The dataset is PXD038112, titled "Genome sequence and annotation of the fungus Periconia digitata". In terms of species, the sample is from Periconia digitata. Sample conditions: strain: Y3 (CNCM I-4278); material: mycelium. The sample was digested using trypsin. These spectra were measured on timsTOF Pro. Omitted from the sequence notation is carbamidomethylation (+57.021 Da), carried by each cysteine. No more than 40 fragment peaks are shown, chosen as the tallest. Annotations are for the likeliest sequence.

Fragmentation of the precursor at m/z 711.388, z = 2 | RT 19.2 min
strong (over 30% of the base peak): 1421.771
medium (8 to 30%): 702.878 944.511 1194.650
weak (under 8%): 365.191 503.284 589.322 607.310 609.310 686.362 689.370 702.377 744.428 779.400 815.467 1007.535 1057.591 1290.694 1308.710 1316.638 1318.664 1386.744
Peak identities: b3 (365.19) | y10-NH3^2 (589.32) | b5 (607.31) | parent-NH3^2 (702.88) | y6 (744.43) | b7 (779.40) | y7 (815.47) | y8 (944.51) | y9 (1057.59) | y10 (1194.65) | y11-H2O (1290.69) | parent (1421.77)
Best hit: INHLEATNIQLR (prob. 99%)
Monoisotopic mass: 1420.7787 Da; Cleavages seen: 6 of 11; Neutral mass: 1420.761 Da